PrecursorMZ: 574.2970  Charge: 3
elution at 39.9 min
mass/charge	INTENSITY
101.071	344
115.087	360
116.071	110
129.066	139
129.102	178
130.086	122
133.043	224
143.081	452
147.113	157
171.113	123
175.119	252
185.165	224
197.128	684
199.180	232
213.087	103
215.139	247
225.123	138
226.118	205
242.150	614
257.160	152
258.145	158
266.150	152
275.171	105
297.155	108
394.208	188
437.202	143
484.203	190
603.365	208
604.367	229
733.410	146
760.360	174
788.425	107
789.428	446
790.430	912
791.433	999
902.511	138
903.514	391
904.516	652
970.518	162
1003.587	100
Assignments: 147.113 [y1], 275.171 [y2], 970.518 [y8], 129.102 [y1-H2O], 130.086 [y1-NH3], 257.160 [y2-H2O], 258.145 [y2-NH3], 225.123 [b2-H2O], 437.202 [b4-H2O], 215.139 [a2], 101.071 [imm Q]
Candidate sequences:
- EIDPPAQPQEEIVQK, probability 0.60
Observed mass: 1719.869 Da

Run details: The biological source of the sample is Mus musculus. The proteins underwent trypsin digestion. Note that the instrument was Q Exactive.